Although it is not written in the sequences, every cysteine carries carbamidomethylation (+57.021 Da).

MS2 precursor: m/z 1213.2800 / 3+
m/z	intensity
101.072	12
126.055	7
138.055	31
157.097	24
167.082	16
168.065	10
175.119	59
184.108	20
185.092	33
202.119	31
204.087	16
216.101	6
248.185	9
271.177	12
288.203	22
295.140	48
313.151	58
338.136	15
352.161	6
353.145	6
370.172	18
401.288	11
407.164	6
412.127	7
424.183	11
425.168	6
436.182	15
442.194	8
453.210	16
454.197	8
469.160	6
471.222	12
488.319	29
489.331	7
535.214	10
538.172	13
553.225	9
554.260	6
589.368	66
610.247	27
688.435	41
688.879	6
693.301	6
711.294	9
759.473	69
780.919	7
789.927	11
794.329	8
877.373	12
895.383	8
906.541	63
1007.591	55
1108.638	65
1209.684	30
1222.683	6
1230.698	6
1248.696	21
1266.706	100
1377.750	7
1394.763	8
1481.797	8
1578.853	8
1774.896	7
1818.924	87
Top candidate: (carb)-QELPREKYLTWASRQEPSQGTTTFAVTSILR at M+1 55%; else (carb)-QELPREKYLTWASRQ(deam)EPSQGTTTFAVTSILR 35%
Source protein: Immunoglobulin heavy constant alpha 1 (IGHA1, P01876); Location: 269-299
Labelled peaks for the first candidate: {"101.072": "Imm-Q", "157.097": "PS-CO internal", "167.082": "PS-H2O internal", "175.119": "y1", "185.092": "PS internal", "271.177": "y2-NH3", "288.203": "y2", "295.140": "PSQ-H2O internal", "313.151": "PSQ internal", "370.172": "PSQG internal", "401.288": "y3", "442.194": "QEPS internal", "471.222": "PSQGT internal", "488.319": "y4", "589.368": "y5", "688.435": "y6", "688.879": "y13-H2O++", "759.473": "y7", "780.919": "y15-H2O++", "789.927": "y15++", "906.541": "y8", "1007.591": "y9", "1108.638": "y10", "1209.684": "y11", "1248.696": "y12-H2O", "1266.706": "y12", "1377.750": "y13-NH3", "1394.763": "y13", "1481.797": "y14", "1578.853": "y15", "1818.924": "y17-NH3"}

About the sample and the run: Species of origin: Homo sapiens. Ions fragmented via HCD.